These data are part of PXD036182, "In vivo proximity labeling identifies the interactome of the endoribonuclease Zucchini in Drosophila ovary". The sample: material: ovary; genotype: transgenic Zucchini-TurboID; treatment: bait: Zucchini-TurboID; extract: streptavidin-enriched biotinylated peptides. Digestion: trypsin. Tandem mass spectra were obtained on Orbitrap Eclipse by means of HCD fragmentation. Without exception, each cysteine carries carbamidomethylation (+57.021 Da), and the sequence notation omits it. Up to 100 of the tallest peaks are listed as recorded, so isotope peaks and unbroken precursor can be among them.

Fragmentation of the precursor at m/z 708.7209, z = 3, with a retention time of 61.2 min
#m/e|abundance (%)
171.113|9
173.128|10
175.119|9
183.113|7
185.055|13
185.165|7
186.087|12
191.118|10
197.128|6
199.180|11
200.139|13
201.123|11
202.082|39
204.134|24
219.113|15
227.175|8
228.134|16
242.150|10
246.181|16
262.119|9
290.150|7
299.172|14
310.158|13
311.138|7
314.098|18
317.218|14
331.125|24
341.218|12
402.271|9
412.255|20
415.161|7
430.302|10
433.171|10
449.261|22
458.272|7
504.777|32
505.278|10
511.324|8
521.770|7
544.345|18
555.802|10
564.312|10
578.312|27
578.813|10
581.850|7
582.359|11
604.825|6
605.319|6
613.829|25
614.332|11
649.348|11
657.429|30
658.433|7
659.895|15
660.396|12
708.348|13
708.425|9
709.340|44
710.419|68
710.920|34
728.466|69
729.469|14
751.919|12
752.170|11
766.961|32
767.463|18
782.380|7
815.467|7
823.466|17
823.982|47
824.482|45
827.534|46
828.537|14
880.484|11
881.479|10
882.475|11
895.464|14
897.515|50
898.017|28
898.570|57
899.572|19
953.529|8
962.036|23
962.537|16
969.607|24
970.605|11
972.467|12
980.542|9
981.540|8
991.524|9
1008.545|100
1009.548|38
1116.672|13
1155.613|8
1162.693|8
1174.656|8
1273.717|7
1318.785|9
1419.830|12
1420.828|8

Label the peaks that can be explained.
246.181 -> y2 +VK; 173.128 -> y3^2+ +V; 402.271 -> y4 +G; 1162.693 -> y10; 581.850 -> y10^2+; 1318.785 -> y12 +GV; 659.895 -> y12^2+; 1419.830 -> y13 +T; 710.419 -> y13^2+; 766.961 -> y14^2+ +I; 823.982 -> y15^2+ +N; 897.515 -> y16^2+ +F; 962.036 -> y17^2+ +E; 202.082 -> b2 +SN; 331.125 -> b3 +E; 815.467 -> y15-NH3^2+; 953.529 -> y17-NH3^2+; 185.055 -> b2-NH3; 314.098 -> b3-NH3; 341.218 -> internal-LVQ; 660.396 -> y12^2+ M+1; 710.920 -> y13^2+ M+1; 767.463 -> y14^2+ M+1; 824.482 -> y15^2+ M+1; 898.017 -> y16^2+ M+1; 962.537 -> y17^2+ M+1; 1420.828 -> y13 M+1

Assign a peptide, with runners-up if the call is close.
1. SNEFNITGVTYRLVQGVVK (0.99)

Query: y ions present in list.
y2, y3, y4, y10, y12, y13, y14, y15, y16 and y17.

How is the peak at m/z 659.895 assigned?
m/z: 659.895 | Ion: y12^2+ | Description: the last 12 residues (GVTYRLVQGVVK), charge 2+